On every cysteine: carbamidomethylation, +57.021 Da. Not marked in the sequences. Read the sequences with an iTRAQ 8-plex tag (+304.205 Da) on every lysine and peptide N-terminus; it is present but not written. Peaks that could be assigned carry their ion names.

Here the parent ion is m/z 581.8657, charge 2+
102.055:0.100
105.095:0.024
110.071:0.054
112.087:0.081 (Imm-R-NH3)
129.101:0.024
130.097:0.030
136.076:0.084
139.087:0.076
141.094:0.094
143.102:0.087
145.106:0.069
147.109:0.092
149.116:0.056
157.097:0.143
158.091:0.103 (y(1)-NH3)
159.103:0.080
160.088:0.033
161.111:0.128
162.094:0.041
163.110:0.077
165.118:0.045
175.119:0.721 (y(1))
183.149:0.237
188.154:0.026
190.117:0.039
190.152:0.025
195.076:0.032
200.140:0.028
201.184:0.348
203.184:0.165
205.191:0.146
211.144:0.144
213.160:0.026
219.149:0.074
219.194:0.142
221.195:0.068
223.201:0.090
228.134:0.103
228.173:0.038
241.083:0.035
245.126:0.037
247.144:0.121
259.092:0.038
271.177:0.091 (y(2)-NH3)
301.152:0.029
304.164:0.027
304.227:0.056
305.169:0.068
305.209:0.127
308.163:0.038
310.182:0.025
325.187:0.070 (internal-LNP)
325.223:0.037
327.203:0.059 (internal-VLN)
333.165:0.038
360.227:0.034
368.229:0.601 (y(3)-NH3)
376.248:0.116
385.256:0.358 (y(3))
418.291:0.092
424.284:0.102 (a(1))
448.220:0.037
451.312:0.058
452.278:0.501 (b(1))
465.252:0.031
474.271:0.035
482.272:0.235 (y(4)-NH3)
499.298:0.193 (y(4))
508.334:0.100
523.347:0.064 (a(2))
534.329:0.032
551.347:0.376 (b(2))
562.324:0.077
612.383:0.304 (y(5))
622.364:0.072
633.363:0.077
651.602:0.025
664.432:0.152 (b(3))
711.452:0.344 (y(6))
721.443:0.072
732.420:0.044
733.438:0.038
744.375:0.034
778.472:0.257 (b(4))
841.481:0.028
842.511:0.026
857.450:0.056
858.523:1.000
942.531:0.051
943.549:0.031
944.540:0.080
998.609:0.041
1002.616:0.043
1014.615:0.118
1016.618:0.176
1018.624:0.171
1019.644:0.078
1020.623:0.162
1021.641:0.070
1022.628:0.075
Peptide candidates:
* FVLNPIR (0.98)
Molecular formula: C48[13C]7H91N14[15N]O12
Monoisotopic mass: 1161.7177 Da
Precursor mass error: -0.7 ppm
Matched intensity: 40%
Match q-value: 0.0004
Protein: Brix domain-containing protein (PTTT1_LOCUS40946, A0A8J9TJF5)
Position in protein: 41-47
Species: Phaeodactylum tricornutum
Precursor neutral mass: 1161.717 Da

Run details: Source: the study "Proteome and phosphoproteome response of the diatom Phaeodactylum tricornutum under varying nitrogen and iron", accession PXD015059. The sample was prepared from Phaeodactylum tricornutum. The sample: material: cells. The peptides come from proteins digested with trypsin. Tandem mass spectra were obtained on LTQ Orbitrap Velos.